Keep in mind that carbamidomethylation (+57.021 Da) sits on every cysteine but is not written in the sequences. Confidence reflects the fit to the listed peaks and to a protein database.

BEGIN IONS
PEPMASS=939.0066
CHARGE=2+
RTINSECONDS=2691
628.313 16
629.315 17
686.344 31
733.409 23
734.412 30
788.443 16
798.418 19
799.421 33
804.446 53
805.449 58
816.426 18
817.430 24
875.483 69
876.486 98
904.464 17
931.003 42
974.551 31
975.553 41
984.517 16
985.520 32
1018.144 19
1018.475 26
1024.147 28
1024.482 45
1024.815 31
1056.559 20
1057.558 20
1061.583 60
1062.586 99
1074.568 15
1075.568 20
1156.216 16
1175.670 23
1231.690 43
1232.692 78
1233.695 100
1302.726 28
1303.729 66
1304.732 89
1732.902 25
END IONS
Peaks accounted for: y7+ 733.409, y8+ +A 804.446, y9+ +A 875.483, y10+ +V 974.551, y11+ +S 1061.583, y13+ +GL 1231.690, y14+ +A 1302.726, b9+ 816.426, b7-H2O+ 628.313, b9-H2O+ 798.418, b11-H2O+ 984.517
Assignment: TMATGIAGLSVAADSLSAIK
Confidence: 90%
Other candidates: none
PTMs: none
Formula: C80H141N21O28S
Error: +0.6 ppm
Matched intensity: 25%
Cleavages seen: 7 of 19
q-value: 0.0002
Source protein: Formate acetyltransferase (pflB, Q99WZ7)
Organism: Staphylococcus aureus
Measured neutral mass: 1875.999 Da
Stretches of unproven order: T1-I6, G8-L9, D14-K20

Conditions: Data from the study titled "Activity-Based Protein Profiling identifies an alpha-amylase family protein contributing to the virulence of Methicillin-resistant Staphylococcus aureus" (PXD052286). The origin of the sample is Staphylococcus aureus. The sample: strain: USA300 JE2; material: cells; medium: tryptic soy agar with 100 mM MgCl2; time: 24 h growth; extract: streptavidin enrichment of probe-labelled proteins. Protease for the digest: trypsin. Fragmentation was carried out by CID, with LTQ Orbitrap as the instrument.